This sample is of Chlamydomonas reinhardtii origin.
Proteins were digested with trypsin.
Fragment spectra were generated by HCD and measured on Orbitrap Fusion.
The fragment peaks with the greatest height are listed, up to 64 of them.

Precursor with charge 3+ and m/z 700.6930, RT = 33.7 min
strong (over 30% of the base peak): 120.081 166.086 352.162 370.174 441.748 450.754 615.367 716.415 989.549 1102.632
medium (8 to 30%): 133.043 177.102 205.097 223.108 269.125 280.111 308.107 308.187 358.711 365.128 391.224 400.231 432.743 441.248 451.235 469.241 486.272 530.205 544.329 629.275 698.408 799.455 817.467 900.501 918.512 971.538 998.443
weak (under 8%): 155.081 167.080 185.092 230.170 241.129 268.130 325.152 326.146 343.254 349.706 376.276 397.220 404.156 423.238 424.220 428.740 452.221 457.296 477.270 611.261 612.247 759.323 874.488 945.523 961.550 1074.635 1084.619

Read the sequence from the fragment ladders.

For the precursor at m/z 700.6930 in charge state 3+, the neutral mass is 2099.057 Da.

Stepping through the y ions from the C-terminus, beginning from water plus a proton (19.018):
y1 166.086: +147.068 = F
y2 223.108: +57.022 = G
y3 370.174: +147.066 = F
y4 530.205: +160.031 = C(+57.02)
y5 629.275: +99.070 = V
y ion 998.443: +369.168 = an unresolved gap
From the last y ion up to MH+: 1101.62 = an unresolved gap

Beginning at a proton (1.007), read the b ions from the N-terminus:
b1 343.254: +342.247 = L/I with the terminal +229.16
b2 457.296: +114.042 = N
b3 544.329: +87.033 = S
b4 615.367: +71.038 = A
b5 716.415: +101.048 = T
b6 817.467: +101.052 = T
b7 918.512: +101.045 = T
b8 989.549: +71.037 = A
b9 1102.632: +113.083 = L/I

That gives [+229.1629]-LNSATTTAL[gap 369.168]VC[+57.0215]FGF; these steps do not settle the rest. I and L are not distinguished.

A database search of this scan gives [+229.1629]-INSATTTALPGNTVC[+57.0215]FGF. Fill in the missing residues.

369.168 = PGNT (calculated 369.165)
The peptide's calculated mass is 2099.056 Da.

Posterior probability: 99%
Fragment assignments: 1102.63 b9, 989.55 b8, 120.08 immonium F, 615.37 b4, 166.09 y1, 716.42 b5, 370.17 y3, 900.50 b7-H2O, 918.51 b7, 223.11 y2, 998.44 y9, 971.54 b8-H2O, 269.13 internal PGN, 280.11 internal C[+57.0215]F-CO, 817.47 b6, 544.33 b3, 799.46 b6-H2O, 308.11 internal C[+57.0215]F, 469.24 internal PGNTV, 205.10 y2-H2O, 365.13 internal C[+57.0215]FG, 629.28 y5, 530.21 y4, 133.04 immonium C(cam), 698.41 b5-H2O, 1074.64 a9, 961.55 a8, 155.08 internal PG, 457.30 b2, 343.25 b1, 230.17 tag ion, 1084.62 b9-H2O